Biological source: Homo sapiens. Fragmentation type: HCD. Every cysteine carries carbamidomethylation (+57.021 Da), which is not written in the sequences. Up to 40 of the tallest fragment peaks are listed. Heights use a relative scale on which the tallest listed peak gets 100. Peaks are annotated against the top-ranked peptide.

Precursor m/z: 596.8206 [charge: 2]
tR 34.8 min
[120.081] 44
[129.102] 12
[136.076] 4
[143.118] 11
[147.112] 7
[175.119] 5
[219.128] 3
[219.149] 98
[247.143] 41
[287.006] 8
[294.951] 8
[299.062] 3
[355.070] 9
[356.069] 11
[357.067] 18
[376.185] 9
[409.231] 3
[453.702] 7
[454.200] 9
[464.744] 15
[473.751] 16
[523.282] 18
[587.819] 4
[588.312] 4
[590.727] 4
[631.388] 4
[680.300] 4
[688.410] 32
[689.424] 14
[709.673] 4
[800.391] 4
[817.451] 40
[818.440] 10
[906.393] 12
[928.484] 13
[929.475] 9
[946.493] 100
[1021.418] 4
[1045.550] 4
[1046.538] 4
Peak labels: 147.112 y1 +K | 631.388 y5 | 688.410 y6 +G | 817.451 y7 +E | 409.231 y7²⁺ | 946.493 y8 +E | 473.751 y8²⁺ | 523.282 y9²⁺ +V | 247.143 b2 +FV | 376.185 b3 +E | 129.102 y1-H2O | 928.484 y8-H2O | 929.475 y8-NH3 | 464.744 y8-H2O²⁺ | 219.149 a2 | 587.819 precursor-H2O²⁺ | 120.081 immonium F
Possible identities:
1. FVEEGNTLRK 99%
Modified residues: none; Formula: C52H85N15O17; Monoisotopic mass: 1191.6248 Da; Matched intensity: 74%; Cleavages seen: 6 of 9; Protein: Inositol 1,4,5-trisphosphate-gated calcium channel ITPR2 (ITPR2, Q14571); Measured neutral mass: 1191.627 Da; Residues the ladder does not order: N6-R9